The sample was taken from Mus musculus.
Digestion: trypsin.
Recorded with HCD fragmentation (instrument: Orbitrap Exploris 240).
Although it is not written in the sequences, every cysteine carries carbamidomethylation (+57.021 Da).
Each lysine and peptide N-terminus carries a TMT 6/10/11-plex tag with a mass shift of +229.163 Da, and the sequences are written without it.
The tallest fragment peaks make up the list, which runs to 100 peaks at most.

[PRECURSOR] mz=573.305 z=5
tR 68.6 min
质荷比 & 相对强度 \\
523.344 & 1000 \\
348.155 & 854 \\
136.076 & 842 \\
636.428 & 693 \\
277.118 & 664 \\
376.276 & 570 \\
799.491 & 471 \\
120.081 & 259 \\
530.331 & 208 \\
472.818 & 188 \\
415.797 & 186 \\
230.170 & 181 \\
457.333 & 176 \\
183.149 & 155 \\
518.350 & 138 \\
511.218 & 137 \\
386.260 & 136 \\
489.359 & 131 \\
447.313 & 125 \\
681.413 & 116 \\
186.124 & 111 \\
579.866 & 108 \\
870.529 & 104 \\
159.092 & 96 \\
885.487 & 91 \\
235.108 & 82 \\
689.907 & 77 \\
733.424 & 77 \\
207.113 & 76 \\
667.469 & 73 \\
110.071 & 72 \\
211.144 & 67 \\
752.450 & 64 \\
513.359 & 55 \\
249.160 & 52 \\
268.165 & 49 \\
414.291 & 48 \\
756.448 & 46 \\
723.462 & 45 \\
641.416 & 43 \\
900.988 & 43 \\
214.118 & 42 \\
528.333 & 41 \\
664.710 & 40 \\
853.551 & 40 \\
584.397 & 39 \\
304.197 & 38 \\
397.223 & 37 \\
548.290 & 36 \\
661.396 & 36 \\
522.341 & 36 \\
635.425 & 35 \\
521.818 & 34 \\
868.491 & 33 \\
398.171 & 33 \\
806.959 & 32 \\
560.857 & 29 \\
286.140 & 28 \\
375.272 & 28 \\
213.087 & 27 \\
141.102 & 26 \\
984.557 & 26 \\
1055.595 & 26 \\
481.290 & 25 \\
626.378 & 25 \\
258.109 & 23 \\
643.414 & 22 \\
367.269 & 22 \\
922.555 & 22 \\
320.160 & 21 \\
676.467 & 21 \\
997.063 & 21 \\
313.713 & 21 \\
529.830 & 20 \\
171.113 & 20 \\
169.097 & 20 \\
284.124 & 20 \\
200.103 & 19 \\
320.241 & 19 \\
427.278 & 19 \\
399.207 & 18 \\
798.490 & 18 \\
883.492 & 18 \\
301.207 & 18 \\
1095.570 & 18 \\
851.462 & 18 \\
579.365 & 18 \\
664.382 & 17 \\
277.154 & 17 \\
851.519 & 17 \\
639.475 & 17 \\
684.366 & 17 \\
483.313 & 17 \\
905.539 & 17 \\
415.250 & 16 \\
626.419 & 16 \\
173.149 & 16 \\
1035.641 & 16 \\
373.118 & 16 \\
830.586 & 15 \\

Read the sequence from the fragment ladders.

A neutral mass of 2861.489 Da follows from the precursor at m/z 573.305 with charge 5+.

y ladder, starting at 19.018 for water plus a proton, read from the C-terminus:
y1 376.276: +357.258 = K(+229.16)
y2 489.359: +113.083 = L/I
y3 636.428: +147.069 = F
y4 723.462: +87.034 = S
y5 883.492: +160.030 = C(+57.02)
y7 1095.570: +212.078 = a gap that fits D + P (order open)
Subtracting the last y ion from MH+: 1766.93 = a stretch of undetermined residues

With a proton (1.007) as the starting point, the b ladder from the N-terminus reads:
b1 301.207: +300.200 = A with the terminal +229.16
b2 414.291: +113.084 = L/I
b3 513.359: +99.068 = V
b4 584.397: +71.038 = A
b5 641.416: +57.019 = G
b6 756.448: +115.032 = D
b7 885.487: +129.039 = E
b8 984.557: +99.070 = V
b9 1055.595: +71.038 = A

From b 1055.595, y 1095.570 and the neutral mass: 712.34 = a stretch of undetermined residues

What the steps support is ALVAGDEVA[712.34][212.078]CSFLK; they leave the rest open. Read L as L or I.

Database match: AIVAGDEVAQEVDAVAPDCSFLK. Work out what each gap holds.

712.34: QEVDAVA, 712.339 by calculation
212.078: PD, 212.080 by calculation
Peptide mass: 2861.489 Da (calculated).

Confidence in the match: 99%
Peak annotations: y1 (376.276), y2 (489.359), y3 (636.428), y4 (723.462), y5 (883.492), y7 (1095.570), y7(2+) (548.290), b1 (301.207), b2 (414.291), b3 (513.359), b4 (584.397), b5 (641.416), b6 (756.448), b7 (885.487), b8 (984.557), b9 (1055.595), int. VAP (268.165), int. APD (284.124), int. VDA (286.140), int. PDC (373.118), F immonium (120.081), intact tag (230.170)